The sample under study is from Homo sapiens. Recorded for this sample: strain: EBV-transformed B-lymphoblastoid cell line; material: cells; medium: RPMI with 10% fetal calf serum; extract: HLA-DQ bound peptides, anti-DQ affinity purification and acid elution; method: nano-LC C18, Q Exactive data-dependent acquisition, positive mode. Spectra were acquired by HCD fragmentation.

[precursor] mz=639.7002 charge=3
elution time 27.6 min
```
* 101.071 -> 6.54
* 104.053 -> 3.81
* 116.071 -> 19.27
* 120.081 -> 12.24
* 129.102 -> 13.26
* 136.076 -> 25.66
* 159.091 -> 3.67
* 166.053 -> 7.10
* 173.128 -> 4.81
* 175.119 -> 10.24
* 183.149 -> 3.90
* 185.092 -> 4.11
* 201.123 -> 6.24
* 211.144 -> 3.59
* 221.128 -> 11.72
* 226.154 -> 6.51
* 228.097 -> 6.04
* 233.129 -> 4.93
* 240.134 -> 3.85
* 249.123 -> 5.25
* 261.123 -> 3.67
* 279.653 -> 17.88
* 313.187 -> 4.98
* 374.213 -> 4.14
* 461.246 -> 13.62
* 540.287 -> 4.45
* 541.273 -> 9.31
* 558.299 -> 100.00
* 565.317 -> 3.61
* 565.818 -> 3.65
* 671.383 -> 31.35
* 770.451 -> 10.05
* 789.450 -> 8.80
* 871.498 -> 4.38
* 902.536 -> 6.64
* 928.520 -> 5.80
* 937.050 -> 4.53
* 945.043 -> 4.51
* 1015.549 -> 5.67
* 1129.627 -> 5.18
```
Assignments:
175.119: y1 +R
374.213: y3 +AQ
461.246: y4 +S
558.299: y5 +P
279.653: y5++
671.383: y6 +L
770.451: y7 +V
871.498: y8 +T
928.520: y9 +G
1015.549: y10 +S
261.123: b2 +YP
789.450: b7
902.536: b8 +L
540.287: y5-H2O
541.273: y5-NH3
1129.627: b11-H2O
565.317: b11-H2O++
233.129: a2
173.128: int(SI-CO)
183.149: int(LP-CO)
185.092: int(PS)
201.123: int(SI)
211.144: int(LP)
313.187: int(PSK)
101.071: Q immonium
136.076: Y immonium
565.818: b11-H2O++ iso1
Peptide candidates:
1) YPSKSILLSGTVLPSAQR [moderate]
2) YPSKSIILSGTVLPSAQR [very weak]
Mass alone cannot separate the I and L versions.